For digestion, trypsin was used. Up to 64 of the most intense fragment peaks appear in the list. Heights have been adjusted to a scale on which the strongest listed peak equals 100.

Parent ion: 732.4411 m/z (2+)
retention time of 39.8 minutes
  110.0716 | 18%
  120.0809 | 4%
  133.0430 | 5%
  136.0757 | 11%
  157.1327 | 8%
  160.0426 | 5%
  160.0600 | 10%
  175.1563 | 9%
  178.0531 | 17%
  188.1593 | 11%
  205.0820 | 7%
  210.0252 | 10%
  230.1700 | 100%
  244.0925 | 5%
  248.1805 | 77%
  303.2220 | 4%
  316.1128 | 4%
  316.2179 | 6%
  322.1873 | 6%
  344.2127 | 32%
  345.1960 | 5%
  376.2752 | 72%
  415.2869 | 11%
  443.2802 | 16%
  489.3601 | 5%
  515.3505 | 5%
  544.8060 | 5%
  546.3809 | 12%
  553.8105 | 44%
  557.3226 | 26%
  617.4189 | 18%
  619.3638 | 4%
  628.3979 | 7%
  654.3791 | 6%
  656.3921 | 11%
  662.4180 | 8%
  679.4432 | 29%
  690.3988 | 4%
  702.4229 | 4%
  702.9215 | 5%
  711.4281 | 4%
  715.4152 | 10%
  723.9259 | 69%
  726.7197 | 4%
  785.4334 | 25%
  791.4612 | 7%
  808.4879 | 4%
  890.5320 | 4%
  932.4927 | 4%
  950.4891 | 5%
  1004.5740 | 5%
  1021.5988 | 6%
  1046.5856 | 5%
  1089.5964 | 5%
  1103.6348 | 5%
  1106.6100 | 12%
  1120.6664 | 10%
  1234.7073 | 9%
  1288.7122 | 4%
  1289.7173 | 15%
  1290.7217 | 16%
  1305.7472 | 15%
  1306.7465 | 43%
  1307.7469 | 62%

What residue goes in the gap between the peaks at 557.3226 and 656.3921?
The peaks are 99.0695 apart, matching valine (V) with residue mass 99.0684.

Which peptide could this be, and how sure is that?
(tmt)-NVNVEFRK(tmt)
Estimated confidence: secure, 99%

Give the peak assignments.
376.2752 y1 +K(tmt); 679.4432 y3 +FR; 808.4879 y4 +E; 1021.5988 y6 +NV; 1120.6664 y7 +V; 344.2127 b1 +(tmt)-N; 443.2802 b2 +V; 557.3226 b3 +N; 656.3921 b4 +V; 785.4334 b5 +E; 544.8060 b7++ +FR; 515.3505 y2-NH3; 662.4180 y3-NH3; 791.4612 y4-NH3; 890.5320 y5-NH3; 1004.5740 y6-NH3; 1103.6348 y7-NH3; 316.2179 a1; 415.2869 a2; 628.3979 a4; 723.9259 precursor-NH3++; 120.0809 imm F; 230.1700 whole tag

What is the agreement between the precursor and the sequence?
Theoretical m/z = 732.4404, thus error = +1.0 ppm.

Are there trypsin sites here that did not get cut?
The sequence shows 1: after R7.

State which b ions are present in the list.
b1, b2, b3, b4, b5 and b7.